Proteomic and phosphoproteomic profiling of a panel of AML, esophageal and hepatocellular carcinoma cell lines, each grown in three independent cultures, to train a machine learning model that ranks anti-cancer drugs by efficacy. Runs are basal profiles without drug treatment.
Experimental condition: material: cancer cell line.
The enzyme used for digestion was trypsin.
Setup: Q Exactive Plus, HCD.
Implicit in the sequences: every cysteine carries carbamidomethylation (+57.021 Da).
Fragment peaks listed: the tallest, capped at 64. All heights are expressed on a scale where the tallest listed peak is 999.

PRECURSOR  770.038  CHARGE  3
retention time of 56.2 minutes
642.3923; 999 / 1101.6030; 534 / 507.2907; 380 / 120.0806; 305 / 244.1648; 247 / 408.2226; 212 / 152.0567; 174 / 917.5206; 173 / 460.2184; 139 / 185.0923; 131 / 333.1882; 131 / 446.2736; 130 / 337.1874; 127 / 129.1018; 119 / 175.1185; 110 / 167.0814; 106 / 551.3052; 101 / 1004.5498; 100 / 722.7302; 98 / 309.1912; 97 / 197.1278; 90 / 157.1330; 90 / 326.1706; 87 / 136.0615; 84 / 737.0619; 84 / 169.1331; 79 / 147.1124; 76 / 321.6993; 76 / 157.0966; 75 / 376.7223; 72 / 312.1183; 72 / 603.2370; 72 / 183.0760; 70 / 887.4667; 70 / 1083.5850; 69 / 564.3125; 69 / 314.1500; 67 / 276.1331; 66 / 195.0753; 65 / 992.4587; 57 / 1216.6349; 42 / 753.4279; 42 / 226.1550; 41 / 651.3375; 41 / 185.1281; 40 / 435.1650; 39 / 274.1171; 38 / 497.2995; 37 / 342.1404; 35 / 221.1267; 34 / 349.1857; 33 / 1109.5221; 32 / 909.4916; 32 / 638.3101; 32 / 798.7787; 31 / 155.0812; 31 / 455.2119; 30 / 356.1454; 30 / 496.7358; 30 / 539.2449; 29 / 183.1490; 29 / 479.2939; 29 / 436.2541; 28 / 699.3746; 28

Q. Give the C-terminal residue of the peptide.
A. R = arginine.

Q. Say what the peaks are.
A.
* 120.0806 = imm(F)
* 129.1018 = int(VG-CO)
* 157.0966 = int(VG)
* 167.0814 = int(PS-H2O)
* 169.1331 = int(PV-CO)
* 175.1185 = y1
* 185.0923 = int(PS)
* 197.1278 = int(PV)
* 276.1331 = int(FQ)
* 321.6993 = y6++
* 333.1882 = y3
* 337.1874 = b4-H3PO4
* 376.7223 = y7-H2O++
* 408.2226 = b5-H3PO4
* 435.1650 = b4
* 446.2736 = y4
* 460.2184 = int(PSFQ)
* 507.2907 = b6-H3PO4
* 551.3052 = y10++
* 564.3125 = b7-H3PO4
* 642.3923 = y6
* 753.4279 = y7-NH3
* 917.5206 = y8
* 1004.5498 = y9
* 1083.5850 = y10-H2O
* 1101.6030 = y10
* 1109.5221 = b14-H3PO4
* 1216.6349 = y11

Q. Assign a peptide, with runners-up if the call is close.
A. AS[Phospho]PVAVGSSGAGADPSFQPVLSAR
Probability correct: 0.99